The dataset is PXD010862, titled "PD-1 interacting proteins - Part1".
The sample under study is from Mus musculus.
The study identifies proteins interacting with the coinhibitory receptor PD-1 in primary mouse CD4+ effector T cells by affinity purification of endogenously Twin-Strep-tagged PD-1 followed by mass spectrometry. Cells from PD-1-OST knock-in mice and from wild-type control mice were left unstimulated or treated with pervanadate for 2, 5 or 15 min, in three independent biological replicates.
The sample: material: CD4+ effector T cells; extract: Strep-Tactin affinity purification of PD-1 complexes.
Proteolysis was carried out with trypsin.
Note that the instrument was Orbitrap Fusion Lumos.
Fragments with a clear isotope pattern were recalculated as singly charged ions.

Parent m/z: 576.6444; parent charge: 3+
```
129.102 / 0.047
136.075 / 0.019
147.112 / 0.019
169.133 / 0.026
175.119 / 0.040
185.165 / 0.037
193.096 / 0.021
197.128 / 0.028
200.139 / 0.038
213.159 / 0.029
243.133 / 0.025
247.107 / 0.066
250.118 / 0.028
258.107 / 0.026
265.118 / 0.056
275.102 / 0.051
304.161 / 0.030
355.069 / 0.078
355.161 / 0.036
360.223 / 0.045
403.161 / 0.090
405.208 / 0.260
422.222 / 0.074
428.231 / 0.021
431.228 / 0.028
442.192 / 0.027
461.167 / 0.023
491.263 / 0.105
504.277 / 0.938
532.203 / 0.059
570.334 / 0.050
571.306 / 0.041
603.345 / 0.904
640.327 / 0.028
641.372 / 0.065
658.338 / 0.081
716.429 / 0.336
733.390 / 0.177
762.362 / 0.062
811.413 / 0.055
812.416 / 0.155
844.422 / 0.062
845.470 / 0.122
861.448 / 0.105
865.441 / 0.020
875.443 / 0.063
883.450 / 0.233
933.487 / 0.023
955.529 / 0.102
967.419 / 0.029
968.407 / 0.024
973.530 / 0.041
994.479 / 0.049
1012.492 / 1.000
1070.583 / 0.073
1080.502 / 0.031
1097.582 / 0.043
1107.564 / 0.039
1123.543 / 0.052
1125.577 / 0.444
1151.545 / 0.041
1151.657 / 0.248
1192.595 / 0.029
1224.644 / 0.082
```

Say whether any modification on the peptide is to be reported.
The answer is no.

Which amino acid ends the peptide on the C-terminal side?
Arginine, written R.

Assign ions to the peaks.
ion	m/z
y1 +R	175.119
y2 +E	304.161
y3 +T	405.208
y4 +V	504.277
y5 +V	603.345
y6 +L	716.429
y7 +E	845.470
y9 +GA	973.530
y10 +P	1070.583
b2 +AK	200.139
b5 +IEE	571.306
b6 +S	658.338
b8 +PG	812.416
b9 +A	883.450
b10 +E	1012.492
b11 +L	1125.577
b12 +V	1224.644
b6-H2O	640.327
b9-H2O	865.441
b10-H2O	994.479
b11-H2O	1107.564
a11	1097.582
int. LV-CO	185.165
int. LV	213.159
int. IE	243.133
int. GAE	258.107
int. PGAE	355.161

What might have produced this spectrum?
#1 AKIEESPGAELVVTER: very high

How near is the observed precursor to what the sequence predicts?
Expected m/z 576.6440; deviation +0.7 ppm.

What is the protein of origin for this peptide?
Programmed cell death protein 1 (Pdcd1, Q02242), residues 132 to 147.

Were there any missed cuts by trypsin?
Cleavage was missed after K2, for a total of 1.

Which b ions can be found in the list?
b2, b5, b6, b8, b9, b10, b11 and b12.